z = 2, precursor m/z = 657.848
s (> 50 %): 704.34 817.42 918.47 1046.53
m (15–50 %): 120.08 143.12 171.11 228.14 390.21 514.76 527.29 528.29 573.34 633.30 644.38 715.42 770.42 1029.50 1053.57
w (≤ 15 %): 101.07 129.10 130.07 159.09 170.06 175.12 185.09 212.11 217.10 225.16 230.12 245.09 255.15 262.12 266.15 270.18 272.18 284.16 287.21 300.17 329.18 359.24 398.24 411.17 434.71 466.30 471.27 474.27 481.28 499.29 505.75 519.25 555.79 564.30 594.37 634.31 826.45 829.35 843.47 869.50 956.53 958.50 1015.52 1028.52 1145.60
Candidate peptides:
1) FNPSVIEGPAGAR | 0.99
Chemical formula: C58H91N17O18
Monoisotopic mass: 1313.6728 Da
Source protein: Formate acetyltransferase, putative (DVU_2272, Q729S7)
Location: 735-747
Taxon: Nitratidesulfovibrio vulgaris
Order not shown by the fragments: F1-N2, I6-E7, P9-A12
Annotated peaks:
ion	m/z
imm F	120.08
y1	175.12
b2-NH3	245.09
b2	262.12
internal PSV-H2O	266.15
internal PSV	284.16
y5	471.27
y11(2+)	527.29
y6	528.29
y8	770.42
y9	869.50
y10	956.53
y11	1053.57
Likely also present: WLGKGNNDAGDQAAVDALR, charge 3, m/z 657.67; its peaks: b2 300.17, y3 359.24, y4 474.27, y5 573.34, y6 644.38, y8 843.47, y9 958.50, y10 1015.52

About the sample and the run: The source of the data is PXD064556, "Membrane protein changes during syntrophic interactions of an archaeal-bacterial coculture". Species listed for the study: Nitratidesulfovibrio vulgaris str. Hildenborough and Methanococcus maripaludis S2. Experimental condition: material: whole cells; medium: CCMA medium, anaerobic, 37 °C; time: stationary phase. Enzyme used for proteolysis: trypsin. Acquired on Orbitrap Exploris 480 with HCD.